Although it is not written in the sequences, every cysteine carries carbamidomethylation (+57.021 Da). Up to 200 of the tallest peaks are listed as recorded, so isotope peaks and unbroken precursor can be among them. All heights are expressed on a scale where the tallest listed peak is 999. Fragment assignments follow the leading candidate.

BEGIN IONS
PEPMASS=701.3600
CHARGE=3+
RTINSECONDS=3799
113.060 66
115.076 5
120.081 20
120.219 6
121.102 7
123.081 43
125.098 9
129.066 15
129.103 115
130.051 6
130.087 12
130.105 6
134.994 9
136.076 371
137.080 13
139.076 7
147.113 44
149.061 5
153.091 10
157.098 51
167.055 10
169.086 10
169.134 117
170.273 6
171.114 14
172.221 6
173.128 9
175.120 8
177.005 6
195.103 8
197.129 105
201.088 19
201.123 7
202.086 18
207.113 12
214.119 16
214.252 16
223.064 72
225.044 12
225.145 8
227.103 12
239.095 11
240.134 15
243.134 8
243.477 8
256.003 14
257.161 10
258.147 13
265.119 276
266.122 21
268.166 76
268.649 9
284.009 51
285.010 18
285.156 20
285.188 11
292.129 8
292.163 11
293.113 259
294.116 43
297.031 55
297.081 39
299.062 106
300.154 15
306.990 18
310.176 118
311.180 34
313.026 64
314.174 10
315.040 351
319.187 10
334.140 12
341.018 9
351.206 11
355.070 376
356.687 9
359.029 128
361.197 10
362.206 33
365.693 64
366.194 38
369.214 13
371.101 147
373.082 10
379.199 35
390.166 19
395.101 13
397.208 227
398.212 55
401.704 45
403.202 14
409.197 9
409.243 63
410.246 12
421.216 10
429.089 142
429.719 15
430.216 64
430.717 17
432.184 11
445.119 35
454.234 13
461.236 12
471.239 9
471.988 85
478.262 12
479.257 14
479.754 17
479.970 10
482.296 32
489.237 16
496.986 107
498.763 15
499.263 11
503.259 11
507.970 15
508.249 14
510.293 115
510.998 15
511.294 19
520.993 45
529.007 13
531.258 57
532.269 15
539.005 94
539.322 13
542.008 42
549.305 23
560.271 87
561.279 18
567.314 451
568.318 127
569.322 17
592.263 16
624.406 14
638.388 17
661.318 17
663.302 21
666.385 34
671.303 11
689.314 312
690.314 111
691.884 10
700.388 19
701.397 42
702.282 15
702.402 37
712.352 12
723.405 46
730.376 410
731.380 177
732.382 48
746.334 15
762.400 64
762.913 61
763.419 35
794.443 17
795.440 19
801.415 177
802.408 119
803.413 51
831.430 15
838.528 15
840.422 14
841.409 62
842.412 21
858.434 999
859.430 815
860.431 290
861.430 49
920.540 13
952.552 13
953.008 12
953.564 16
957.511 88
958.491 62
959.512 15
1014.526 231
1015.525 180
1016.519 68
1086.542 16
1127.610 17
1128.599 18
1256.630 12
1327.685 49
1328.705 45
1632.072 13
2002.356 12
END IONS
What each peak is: [(147.113, "y1"), (310.176, "y2"), (409.243, "y3"), (510.293, "y4"), (567.314, "y5"), (730.376, "y6"), (365.693, "y6 2+"), (801.415, "y7"), (858.434, "y8"), (429.719, "y8 2+"), (957.511, "y9"), (479.257, "y9 2+"), (1014.526, "y10"), (1127.610, "y11"), (1327.685, "y13"), (762.400, "y15 2+"), (129.103, "y1-H2O"), (130.087, "y1-NH3"), (292.163, "y2-H2O"), (549.305, "y5-H2O"), (356.687, "y6-H2O 2+"), (840.422, "y8-H2O"), (841.409, "y8-NH3"), (498.763, "y10-H2O 2+"), (129.066, "internal-GA"), (157.098, "internal-GV"), (169.134, "internal-PV-CO"), (171.114, "internal-VA"), (173.128, "internal-TV-CO"), (197.129, "internal-PV"), (201.088, "internal-AE"), (201.123, "internal-TV"), (214.119, "internal-GVG"), (227.103, "internal-EP"), (240.134, "internal-GTV-H2O"), (243.134, "internal-EI"), (258.147, "internal-GTV"), (265.119, "internal-YE-CO"), (268.166, "internal-PVA"), (285.156, "internal-GVGA"), (292.129, "internal-GAY"), (293.113, "internal-YE"), (300.154, "internal-VAE"), (314.174, "internal-AEI"), (390.166, "internal-YEP"), (397.208, "internal-EPVA"), (489.237, "internal-YEPV"), (136.076, "imm. Y"), (130.105, "y1-H2O iso1"), (137.080, "imm. Y iso1"), (266.122, "internal-YE-CO iso1"), (294.116, "internal-YE iso1"), (311.180, "y2 iso1"), (366.194, "y6 2+ iso1"), (398.212, "internal-EPVA iso1"), (410.246, "y3 iso1"), (499.263, "y10-H2O 2+ iso1"), (511.294, "y4 iso1"), (568.318, "y5 iso1"), (569.322, "y5 iso2"), (731.380, "y6 iso1"), (732.382, "y6 iso2"), (842.412, "y8-NH3 iso1"), (859.430, "y8 iso1"), (860.431, "y8 iso2"), (861.430, "y8 iso3"), (1015.525, "y10 iso1")]
Interpretation: [+43.0058]-SRYEPVAEIGVGAYGTVYK
ID confidence: confident
Modified residues: carbamylation on the N-terminus
Elemental formula: C95H144N24O30
Theoretical neutral mass: 2101.0480 Da
Precursor mass error: +4.8 ppm
Protein: Cyclin-dependent kinase 4 (CDK4, P11802)
Position in protein: 4-22
Protein's organism: Homo sapiens
Observed mass: 2101.058 Da

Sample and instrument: Organism(s): Homo sapiens. The data were collected using HCD fragmentation.